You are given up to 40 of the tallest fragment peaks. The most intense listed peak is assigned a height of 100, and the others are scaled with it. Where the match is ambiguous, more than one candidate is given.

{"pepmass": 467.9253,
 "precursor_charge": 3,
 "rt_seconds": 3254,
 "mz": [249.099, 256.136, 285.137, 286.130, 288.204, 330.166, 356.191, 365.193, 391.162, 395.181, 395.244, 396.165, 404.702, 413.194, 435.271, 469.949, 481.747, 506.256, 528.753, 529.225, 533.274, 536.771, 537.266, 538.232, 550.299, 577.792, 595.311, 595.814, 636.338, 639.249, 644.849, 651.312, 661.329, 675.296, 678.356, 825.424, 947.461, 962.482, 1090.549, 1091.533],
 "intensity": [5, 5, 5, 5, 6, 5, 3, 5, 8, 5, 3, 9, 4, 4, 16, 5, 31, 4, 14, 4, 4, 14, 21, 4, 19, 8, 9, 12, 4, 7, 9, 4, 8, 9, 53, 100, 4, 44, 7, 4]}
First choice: LVVQHFQDFIR - 99%
PTMs: none; Matched intensity: 79%; Cleavages seen: 9 of 10; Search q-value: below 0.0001; Neutral mass: 1400.754 Da; Order not fixed by the main ion series: I10-R11
Ions assigned:
| m/z | ion |
|---|---|
| 288.204 | y2 |
| 435.271 | y3 |
| 550.299 | y4 |
| 678.356 | y5 |
| 825.424 | y6 |
| 962.482 | y7 |
| 481.747 | y7++ |
| 1090.549 | y8 |
| 595.311 | y9++ |
| 644.849 | y10++ |
| 533.274 | y4-NH3 |
| 661.329 | y5-NH3 |
| 404.702 | y6-NH3++ |
| 536.771 | y8-H2O++ |
| 537.266 | y8-NH3++ |
| 636.338 | y10-NH3++ |
| 285.137 | internal HF |
| 365.193 | internal VQH |
| 391.162 | internal FQD |
| 413.194 | internal QHF |
| 538.232 | internal FQDF |
| 595.814 | y9++ isotope |

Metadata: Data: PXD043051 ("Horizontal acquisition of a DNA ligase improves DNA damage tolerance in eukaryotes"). Source organism: Adineta vaga. Sample details: material: whole animal soluble protein extract. Enzyme: trypsin. Acquisition was done on timsTOF Pro.